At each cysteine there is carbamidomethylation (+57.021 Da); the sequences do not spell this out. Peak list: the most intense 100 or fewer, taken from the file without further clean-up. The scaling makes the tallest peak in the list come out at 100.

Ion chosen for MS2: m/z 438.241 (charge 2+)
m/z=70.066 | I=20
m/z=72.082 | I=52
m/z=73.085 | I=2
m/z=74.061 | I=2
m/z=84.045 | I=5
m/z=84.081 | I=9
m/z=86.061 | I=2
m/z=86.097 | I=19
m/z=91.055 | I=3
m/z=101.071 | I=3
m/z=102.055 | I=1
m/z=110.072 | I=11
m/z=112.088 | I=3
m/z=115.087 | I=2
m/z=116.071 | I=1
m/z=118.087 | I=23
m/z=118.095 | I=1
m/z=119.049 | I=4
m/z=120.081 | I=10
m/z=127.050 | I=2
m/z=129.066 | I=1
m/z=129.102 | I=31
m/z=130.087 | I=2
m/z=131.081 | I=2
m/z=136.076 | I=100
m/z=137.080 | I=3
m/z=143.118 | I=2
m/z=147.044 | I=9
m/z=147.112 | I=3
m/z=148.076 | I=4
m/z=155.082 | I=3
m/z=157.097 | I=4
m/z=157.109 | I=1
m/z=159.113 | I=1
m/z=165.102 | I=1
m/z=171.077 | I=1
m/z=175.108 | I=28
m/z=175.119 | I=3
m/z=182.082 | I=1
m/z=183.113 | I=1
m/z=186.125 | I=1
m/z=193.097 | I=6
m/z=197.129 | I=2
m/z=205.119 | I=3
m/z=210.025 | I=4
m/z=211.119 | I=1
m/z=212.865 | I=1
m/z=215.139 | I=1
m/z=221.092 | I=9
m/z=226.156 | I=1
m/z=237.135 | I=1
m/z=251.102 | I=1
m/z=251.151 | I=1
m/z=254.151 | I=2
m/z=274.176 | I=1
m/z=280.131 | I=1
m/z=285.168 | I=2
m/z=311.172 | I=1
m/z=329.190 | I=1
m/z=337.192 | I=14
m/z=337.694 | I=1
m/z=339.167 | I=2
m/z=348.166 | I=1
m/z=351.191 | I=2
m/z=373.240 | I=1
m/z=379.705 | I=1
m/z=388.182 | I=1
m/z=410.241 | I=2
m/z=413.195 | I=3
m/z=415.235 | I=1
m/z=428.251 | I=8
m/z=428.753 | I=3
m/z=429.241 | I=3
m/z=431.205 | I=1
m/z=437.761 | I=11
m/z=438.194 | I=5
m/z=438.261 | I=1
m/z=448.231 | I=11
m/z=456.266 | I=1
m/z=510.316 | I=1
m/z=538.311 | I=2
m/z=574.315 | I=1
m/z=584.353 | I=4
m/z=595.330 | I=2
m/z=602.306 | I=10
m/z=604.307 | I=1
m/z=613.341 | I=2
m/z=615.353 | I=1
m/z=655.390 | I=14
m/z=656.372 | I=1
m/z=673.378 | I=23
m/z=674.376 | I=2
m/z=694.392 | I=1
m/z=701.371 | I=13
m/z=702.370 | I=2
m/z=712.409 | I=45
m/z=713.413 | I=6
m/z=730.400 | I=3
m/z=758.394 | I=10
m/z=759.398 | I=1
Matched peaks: [(70.066, "P immonium"), (72.082, "V immonium"), (73.085, "V immonium+i"), (101.071, "internal GA-CO"), (112.088, "R-NH3 immonium"), (118.087, "y1"), (129.066, "internal GA"), (136.076, "Y immonium"), (137.080, "Y immonium+i"), (155.082, "internal PG"), (157.097, "y2-H2O"), (175.108, "y2"), (193.097, "a2"), (221.092, "b2"), (254.151, "internal PGV"), (274.176, "y3"), (285.168, "internal GAR"), (311.172, "internal PGVG"), (351.191, "b7²⁺"), (379.705, "b8²⁺"), (428.251, "y5"), (429.241, "precursor-H2O²⁺"), (431.205, "b4-NH3"), (448.231, "b4"), (574.315, "a6"), (584.353, "y6"), (602.306, "b6"), (655.390, "y7"), (673.378, "a7"), (674.376, "a7+i"), (701.371, "b7"), (702.370, "b7+i"), (712.409, "y8"), (713.413, "y8+i"), (730.400, "a8"), (758.394, "b8"), (759.398, "b8+i")]
Assignment: YGARPGVGV
Estimated probability: 0.99
Modifications: none
Calculated mass: 874.4661 Da
Share of listed intensity explained: 67%
Cleavages seen: 7 of 8

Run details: Species: Homo sapiens. Conditions of this sample: material: lung tissue; clinical group: adjacent non-malignant lung tissue; method: nanoLC-MS/MS, Q Exactive Plus, data-dependent, label-free. The experiment used HCD for fragmentation.